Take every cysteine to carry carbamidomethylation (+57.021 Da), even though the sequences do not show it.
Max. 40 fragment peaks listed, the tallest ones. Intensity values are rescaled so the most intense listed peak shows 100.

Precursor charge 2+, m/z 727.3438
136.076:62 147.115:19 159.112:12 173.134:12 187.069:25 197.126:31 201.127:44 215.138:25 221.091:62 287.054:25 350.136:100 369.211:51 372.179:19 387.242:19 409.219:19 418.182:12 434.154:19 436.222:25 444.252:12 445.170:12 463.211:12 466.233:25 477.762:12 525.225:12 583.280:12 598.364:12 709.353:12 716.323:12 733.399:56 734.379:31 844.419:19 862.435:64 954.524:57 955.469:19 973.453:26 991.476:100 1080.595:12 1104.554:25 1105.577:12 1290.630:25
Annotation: {"136.08": "immonium Y", "147.12": "y(1)", "221.09": "b(2)", "350.14": "b(3)", "372.18": "int. EIE", "463.21": "b(4)", "466.23": "y(4)", "733.40": "y(7)", "844.42": "y(8)-H2O", "862.44": "y(8)", "973.45": "y(9)-H2O", "991.48": "y(9)", "1104.55": "y(10)", "1290.63": "y(12)"}
Plausible peptides:
1. YGEIEEGPLGFDK: 0.99
Molecular formula: C66H96N14O23 | Precursor mass error: -2.9 ppm | Intensity explained: 53% | Cleavages seen: 8 of 12 | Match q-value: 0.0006 | Neutral mass: 1452.673 Da

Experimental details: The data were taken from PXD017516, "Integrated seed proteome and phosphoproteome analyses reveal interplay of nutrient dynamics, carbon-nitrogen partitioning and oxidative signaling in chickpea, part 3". The sample is from Cicer arietinum. Phosphoproteome study of chickpea seeds across three sequential developmental phases (nutrient synthesis, accumulation and utilization), spanning the photoheterotrophic developing seed to mature and germinating seeds. TiO2-enriched phosphopeptides from each phase were analysed in triplicate. The peptides come from proteins digested with trypsin. Spectra from TripleTOF 6600.